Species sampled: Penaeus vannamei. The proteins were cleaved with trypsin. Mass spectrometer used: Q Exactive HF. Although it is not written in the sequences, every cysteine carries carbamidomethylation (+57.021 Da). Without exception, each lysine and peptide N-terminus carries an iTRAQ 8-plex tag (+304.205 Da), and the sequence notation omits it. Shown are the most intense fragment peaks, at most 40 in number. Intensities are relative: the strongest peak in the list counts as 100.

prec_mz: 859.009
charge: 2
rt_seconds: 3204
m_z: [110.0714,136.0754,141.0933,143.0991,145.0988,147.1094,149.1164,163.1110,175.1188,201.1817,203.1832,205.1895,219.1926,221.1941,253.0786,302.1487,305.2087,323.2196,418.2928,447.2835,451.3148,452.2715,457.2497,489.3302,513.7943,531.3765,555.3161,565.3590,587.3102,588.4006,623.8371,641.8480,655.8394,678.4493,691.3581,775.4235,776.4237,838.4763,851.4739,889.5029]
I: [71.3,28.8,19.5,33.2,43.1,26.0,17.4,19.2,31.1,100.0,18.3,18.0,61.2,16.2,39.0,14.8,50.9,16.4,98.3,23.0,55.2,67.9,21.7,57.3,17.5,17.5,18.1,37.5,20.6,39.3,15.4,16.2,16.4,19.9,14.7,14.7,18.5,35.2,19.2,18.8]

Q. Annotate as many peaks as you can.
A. [(136.0754, "immonium Y"), (305.2087, "intact tag"), (418.2928, "b1"), (451.3148, "y1"), (489.3302, "b2"), (588.4006, "b3"), (641.8480, "y8-NH3 2+"), (889.5029, "b5")]

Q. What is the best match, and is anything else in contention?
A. LAVWDTYIK, probability 98%

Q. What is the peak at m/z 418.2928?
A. Ion: b1. m/z: 418.2928. Corresponds to the first residue (L), charge 1+.

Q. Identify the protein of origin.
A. Eukaryotic translation initiation factor 2A (C7M84_023497, A0A3R7PUY1), residues 89 to 97.